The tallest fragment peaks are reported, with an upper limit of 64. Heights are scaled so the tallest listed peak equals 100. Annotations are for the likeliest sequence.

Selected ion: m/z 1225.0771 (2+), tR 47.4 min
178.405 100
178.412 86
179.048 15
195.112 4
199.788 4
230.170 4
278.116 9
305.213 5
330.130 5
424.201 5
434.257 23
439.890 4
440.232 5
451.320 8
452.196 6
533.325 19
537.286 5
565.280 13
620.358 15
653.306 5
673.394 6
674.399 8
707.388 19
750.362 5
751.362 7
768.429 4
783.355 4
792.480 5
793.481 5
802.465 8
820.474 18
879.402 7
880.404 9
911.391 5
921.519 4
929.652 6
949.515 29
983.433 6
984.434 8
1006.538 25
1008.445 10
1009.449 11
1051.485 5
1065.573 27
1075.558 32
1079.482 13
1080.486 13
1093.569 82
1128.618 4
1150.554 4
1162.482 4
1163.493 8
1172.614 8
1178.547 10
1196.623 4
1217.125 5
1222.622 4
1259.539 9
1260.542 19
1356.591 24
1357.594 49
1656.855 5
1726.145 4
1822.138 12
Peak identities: 179.048 = y1, 278.116 = y2, 1162.482 = y10, 1259.539 = y11, 1356.591 = y12, 434.257 = b1, 533.325 = b2, 620.358 = b3, 707.388 = b4, 820.474 = b5, 949.515 = b6, 1006.538 = b7, 1093.569 = b8, 802.465 = b5-H2O, 1075.558 = b8-H2O, 1172.614 = b9-H2O, 792.480 = a5, 921.519 = a6, 1065.573 = a8, 330.130 = int. EEA, 452.196 = int. PPPC(cam), 565.280 = int. PPPC(cam)L, 653.306 = int. PPC(cam)LGQ, 305.213 = whole tag, 793.481 = a5 iso1
Candidate peptides:
- (tmtpro)-EVSSLEGSPPPC(cam)LGQEEAVC(cam): near certain, 99%
Formula: C96[13C]7H166N24[15N]2O38S2
Error: -3.1 ppm
Cleavages seen: 12 of 19
Taxon: Homo sapiens
Precursor neutral mass: 2448.140 Da

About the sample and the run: The sample is from Homo sapiens. Proteins were cut into peptides with trypsin. Instrument and fragmentation method: Orbitrap Fusion Lumos, HCD.